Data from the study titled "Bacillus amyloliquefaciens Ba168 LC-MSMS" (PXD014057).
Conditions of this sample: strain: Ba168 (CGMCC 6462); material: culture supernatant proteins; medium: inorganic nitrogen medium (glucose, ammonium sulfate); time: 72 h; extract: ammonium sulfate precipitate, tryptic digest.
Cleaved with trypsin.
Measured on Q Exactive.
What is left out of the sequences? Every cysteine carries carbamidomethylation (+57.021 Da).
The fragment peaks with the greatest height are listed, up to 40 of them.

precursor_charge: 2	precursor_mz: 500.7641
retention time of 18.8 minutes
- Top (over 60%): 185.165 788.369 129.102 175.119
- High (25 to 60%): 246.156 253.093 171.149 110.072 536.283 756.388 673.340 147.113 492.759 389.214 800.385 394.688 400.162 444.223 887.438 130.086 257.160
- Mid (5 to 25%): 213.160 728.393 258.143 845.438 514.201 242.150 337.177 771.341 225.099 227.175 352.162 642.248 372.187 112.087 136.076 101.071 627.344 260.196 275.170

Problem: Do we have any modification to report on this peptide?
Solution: No modifications to list.

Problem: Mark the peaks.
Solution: {"y1+": 147.113, "y2+": 275.170, "y3+": 389.214, "y4+": 536.283, "y5+": 673.340, "y5++": 337.177, "y6+": 788.369, "y6++": 394.688, "y7+": 887.438, "y7++": 444.223, "b2+": 213.160, "y1-H2O+": 129.102, "y1-NH3+": 130.086, "y2-H2O+": 257.160, "y2-NH3+": 258.143, "y3-NH3+": 372.187, "y6-NH3+": 771.341, "a2+": 185.165, "int DH-CO": 225.099, "int DH": 253.093, "int VDH": 352.162, "int DHF": 400.162, "int DHFN": 514.201, "imm Q": 101.071, "imm H": 110.072}

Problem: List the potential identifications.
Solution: IVDHFNQK
Confidence in the match: 99%

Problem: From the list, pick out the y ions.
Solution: y1, y2, y3, y4, y5, y6 and y7.

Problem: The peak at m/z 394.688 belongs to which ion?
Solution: m/z 394.688, ion y6++, the last 6 residues (DHFNQK), charge 2+.

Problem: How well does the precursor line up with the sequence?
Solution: The calculated m/z is 500.7642, so the error is -0.1 ppm.